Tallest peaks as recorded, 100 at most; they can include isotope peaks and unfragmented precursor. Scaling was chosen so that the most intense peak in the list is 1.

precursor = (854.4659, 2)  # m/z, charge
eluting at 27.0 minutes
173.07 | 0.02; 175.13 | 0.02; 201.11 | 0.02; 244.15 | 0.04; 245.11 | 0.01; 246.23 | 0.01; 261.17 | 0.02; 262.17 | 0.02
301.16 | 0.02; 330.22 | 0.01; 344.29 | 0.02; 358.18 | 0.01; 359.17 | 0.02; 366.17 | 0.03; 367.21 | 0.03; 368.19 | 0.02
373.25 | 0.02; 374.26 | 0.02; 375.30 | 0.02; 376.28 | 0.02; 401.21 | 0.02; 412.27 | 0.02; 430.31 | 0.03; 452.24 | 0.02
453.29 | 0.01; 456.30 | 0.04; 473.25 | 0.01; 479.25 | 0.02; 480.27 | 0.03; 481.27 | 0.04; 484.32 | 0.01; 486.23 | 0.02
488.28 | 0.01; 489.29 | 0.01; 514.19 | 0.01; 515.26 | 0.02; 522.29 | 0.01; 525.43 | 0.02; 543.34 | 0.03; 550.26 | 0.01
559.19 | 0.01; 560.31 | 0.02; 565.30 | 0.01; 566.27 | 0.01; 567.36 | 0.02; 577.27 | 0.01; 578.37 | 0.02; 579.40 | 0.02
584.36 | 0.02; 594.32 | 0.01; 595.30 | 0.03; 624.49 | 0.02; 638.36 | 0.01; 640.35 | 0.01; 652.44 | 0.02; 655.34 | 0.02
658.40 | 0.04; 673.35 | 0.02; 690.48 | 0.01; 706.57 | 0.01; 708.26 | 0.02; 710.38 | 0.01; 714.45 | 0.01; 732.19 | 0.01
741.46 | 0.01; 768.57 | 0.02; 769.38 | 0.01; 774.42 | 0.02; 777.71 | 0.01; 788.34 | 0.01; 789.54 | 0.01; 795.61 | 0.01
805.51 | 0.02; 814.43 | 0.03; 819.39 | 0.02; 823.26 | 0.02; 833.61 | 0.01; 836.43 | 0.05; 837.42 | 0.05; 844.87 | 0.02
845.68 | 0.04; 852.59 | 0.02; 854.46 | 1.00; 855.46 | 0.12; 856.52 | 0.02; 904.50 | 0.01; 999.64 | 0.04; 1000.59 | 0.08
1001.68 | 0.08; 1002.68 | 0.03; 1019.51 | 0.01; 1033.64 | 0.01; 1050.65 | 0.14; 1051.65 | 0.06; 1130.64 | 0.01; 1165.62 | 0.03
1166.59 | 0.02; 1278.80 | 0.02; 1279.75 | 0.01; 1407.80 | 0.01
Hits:
  ATKELDPTGPNQPIVK [confident]
Modifications: none
Monoisotopic mass: 1706.9203 Da
Precursor error: -1.8 ppm
Share of listed intensity explained: 21%
Cleavages seen: 10 of 15
Measured neutral mass: 1706.917 Da
Fragment annotation: y2 at 246.23, y3 at 359.17, y4 at 456.30, y5 at 584.36, y7 at 795.61, y10 at 1050.65, y11 at 1165.62, y12 at 1278.80, y13 at 1407.80, y14(2+) at 768.57, b2 at 173.07, b3 at 301.16, b4 at 430.31, b5 at 543.34, b6 at 658.40, y5-NH3 at 567.36, y10-NH3 at 1033.64, b4-H2O at 412.27, b5-H2O at 525.43, b6-H2O at 640.35, a5 at 515.26, p-H2O(2+) at 845.68, y10+i at 1051.65, y11+i at 1166.59, y12+i at 1279.75

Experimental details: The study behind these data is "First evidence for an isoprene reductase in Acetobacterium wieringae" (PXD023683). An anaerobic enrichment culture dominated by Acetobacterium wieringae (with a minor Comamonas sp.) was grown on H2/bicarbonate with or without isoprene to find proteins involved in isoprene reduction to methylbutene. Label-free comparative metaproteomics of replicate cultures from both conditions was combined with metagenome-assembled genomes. Experimental condition: organism: enrichment culture (Acetobacterium wieringae and Comamonas sp.); material: cells; medium: H2/bicarbonate minimal medium; treatment: no isoprene; time: 10 days. Digested with trypsin. The instrument was Orbitrap Fusion Lumos, and the fragmentation method was HCD. Fragments were measured at unit resolution, so match them within 0.5 m/z.